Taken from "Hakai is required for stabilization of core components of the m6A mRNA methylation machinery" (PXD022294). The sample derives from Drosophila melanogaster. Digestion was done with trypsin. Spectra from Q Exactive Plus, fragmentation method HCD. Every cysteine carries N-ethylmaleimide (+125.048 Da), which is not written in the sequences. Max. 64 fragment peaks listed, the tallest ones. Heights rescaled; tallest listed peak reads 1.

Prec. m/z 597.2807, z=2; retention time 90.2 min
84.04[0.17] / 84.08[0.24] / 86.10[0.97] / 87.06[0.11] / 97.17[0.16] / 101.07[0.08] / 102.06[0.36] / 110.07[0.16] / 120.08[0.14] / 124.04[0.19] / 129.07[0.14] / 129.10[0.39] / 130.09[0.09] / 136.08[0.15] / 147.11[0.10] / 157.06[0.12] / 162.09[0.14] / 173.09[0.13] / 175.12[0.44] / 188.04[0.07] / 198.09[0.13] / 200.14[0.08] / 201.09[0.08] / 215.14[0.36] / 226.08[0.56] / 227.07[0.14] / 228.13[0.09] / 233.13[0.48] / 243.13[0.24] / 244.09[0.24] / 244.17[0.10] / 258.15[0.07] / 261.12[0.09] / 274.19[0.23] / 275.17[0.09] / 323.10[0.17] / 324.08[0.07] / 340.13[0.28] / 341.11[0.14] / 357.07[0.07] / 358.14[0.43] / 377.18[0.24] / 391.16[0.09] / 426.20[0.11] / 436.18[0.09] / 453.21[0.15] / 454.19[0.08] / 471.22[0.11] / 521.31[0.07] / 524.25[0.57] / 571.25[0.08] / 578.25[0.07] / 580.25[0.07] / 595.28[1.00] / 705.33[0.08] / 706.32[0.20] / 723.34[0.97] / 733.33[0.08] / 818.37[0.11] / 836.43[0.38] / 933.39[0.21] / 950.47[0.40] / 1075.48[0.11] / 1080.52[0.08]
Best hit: [Acetyl]-SNNLQAFSDR
Match probability: 0.70
Lower-ranked matches: other - 0.30
Measured neutral mass: 1192.547 Da
Fragment annotation:
84.04,Imm-Q-NH3
86.10,Imm-L/I
87.06,Imm-N
101.07,Imm-Q
102.06,a(1)
120.08,Imm-F
175.12,y(1)
200.14,internal-NL-CO
226.08,b(2)-H2O
227.07,b(2)-NH3
228.13,internal-NL
244.09,b(2)
340.13,b(3)-H2O
341.11,b(3)-NH3
358.14,b(3)
377.18,y(3)
453.21,b(4)-H2O
454.19,b(4)-NH3
471.22,b(4)
524.25,y(4)
595.28,y(5)
705.33,y(6)-H2O
706.32,y(6)-NH3
723.34,y(6)
836.43,y(7)
950.47,y(8)